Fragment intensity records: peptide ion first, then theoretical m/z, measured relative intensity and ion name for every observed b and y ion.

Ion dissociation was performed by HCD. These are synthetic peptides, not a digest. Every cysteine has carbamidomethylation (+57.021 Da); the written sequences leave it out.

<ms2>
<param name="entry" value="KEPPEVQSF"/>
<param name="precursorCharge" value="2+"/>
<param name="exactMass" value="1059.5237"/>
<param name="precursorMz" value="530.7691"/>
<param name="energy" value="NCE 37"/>
<moz>895.452 808.420 803.393 706.341 680.361 581.293 452.250 448.230 381.177 355.198 340.684 291.150 258.145 253.118 166.086</moz>
<intensity>0.06 0.24 0.20 0.04 0.49 0.71 0.05 0.01 0.03 0.12 0.02 0.05 0.14 0.64 1.00</intensity>
<ann>"b8" "b7" "y7" "y6" "b6" "b5" "b4" "b8++" "y3" "b3" "b6++" "b5++" "b2" "y2" "y1"</ann>
</ms2>

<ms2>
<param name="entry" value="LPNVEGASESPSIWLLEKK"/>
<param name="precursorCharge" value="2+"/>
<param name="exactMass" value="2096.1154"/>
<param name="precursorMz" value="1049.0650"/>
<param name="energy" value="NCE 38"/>
<moz>1673.875 1544.832 1416.773 1329.741 1200.699 1168.548 1113.667 816.498 630.419 553.298 517.334 424.255 404.250 325.187 275.208 211.144 147.113</moz>
<intensity>0.34 0.32 0.21 0.21 0.21 0.21 0.42 0.82 0.63 0.34 0.55 0.50 0.24 1.00 0.71 0.79 0.37</intensity>
<ann>"y15" "y14" "y12" "y11" "y10" "b12" "y9" "y6" "y5" "b5" "y4" "b4" "y3" "b3" "y2" "b2" "y1"</ann>
</ms2>

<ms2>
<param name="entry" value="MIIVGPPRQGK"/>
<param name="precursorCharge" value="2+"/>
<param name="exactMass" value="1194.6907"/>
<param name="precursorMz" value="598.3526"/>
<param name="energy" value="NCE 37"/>
<moz>1064.657 951.573 838.489 739.421 682.399 585.347 488.294 476.290 419.748 370.214 358.216 341.703 245.132 204.134 147.113</moz>
<intensity>0.03 0.37 0.64 1.00 0.36 0.11 0.03 0.01 0.06 0.14 0.19 0.09 0.84 0.01 0.08</intensity>
<ann>"y10" "y9" "y8" "y7" "y6" "y5" "y4" "y9++" "y8++" "y7++" "b3" "y6++" "b2" "y2" "y1"</ann>
</ms2>

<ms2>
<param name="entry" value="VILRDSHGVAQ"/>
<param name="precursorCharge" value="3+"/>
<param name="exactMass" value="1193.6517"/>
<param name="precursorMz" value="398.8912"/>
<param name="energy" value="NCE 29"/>
<moz>878.484 821.463 684.404 597.372 548.299 524.799 491.757 489.280 439.746 411.235 218.114 213.160 147.076</moz>
<intensity>0.04 0.01 0.02 0.03 0.01 0.09 0.02 0.20 1.00 0.23 0.06 0.06 0.14</intensity>
<ann>"b8" "b7" "b6" "b5" "y10++" "b10++" "y9++" "b9++" "b8++" "b7++" "y2" "b2" "y1"</ann>
</ms2>

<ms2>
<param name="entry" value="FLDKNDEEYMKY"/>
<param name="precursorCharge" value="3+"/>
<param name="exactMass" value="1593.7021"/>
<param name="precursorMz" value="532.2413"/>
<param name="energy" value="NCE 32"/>
<moz>1091.435 991.437 977.392 862.365 733.323 724.324 667.782 618.325 610.269 604.280 504.282 441.217 376.187 310.176 302.644 261.160 182.081</moz>
<intensity>0.25 0.13 0.08 0.22 0.30 0.30 0.44 0.05 0.20 0.28 0.21 0.36 0.07 1.00 0.05 0.25 0.46</intensity>
<ann>"y8" "b8" "y7" "y6" "y5" "y11++" "y10++" "b5" "y9++" "y4" "b4" "y3" "b3" "y2" "y4++" "b2" "y1"</ann>
</ms2>

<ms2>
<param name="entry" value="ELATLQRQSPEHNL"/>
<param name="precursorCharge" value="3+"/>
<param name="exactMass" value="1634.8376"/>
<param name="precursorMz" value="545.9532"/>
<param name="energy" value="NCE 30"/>
<moz>753.905 697.363 696.331 661.844 611.320 609.299 554.778 490.749 383.204 305.153 246.145 243.134</moz>
<intensity>0.05 1.00 0.09 0.71 0.70 0.26 0.57 0.17 0.18 0.05 0.10 0.15</intensity>
<ann>"y13++" "y12++" "y6" "y11++" "y10++" "y5" "y9++" "y8++" "y3" "y5++" "y2" "b2"</ann>
</ms2>

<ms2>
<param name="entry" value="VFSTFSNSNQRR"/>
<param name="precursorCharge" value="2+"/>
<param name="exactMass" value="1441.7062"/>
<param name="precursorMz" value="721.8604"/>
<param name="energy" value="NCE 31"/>
<moz>1268.602 1109.545 861.429 783.367 672.326 669.324 598.792 555.276 504.752 387.702 334.176 247.144 175.119</moz>
<intensity>0.40 0.12 0.22 0.12 0.54 0.12 0.66 0.16 0.16 0.12 0.23 0.92 1.00</intensity>
<ann>"b11" "y9" "y7" "b7" "y11++" "b6" "y10++" "y9++" "y8++" "y6++" "b3" "b2" "y1"</ann>
</ms2>

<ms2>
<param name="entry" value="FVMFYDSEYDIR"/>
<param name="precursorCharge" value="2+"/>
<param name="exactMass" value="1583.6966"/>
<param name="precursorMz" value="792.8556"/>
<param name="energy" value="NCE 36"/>
<moz>1338.567 1207.527 1060.458 897.395 782.368 695.336 566.293 403.230 378.185 288.203 247.144 175.119</moz>
<intensity>0.25 0.33 0.48 0.34 0.46 0.04 0.12 0.04 0.10 1.00 0.68 0.20</intensity>
<ann>"y10" "y9" "y8" "y7" "y6" "y5" "y4" "y3" "b3" "y2" "b2" "y1"</ann>
</ms2>

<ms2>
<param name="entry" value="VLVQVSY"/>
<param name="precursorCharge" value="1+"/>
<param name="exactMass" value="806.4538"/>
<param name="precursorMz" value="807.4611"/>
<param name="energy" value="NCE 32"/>
<moz>595.309 539.355 496.240 440.287 368.182 312.228 269.113 213.160 182.081</moz>
<intensity>0.03 0.15 0.05 0.59 0.08 0.40 0.26 1.00 0.09</intensity>
<ann>"y5" "b5" "y4" "b4" "y3" "b3" "y2" "b2" "y1"</ann>
</ms2>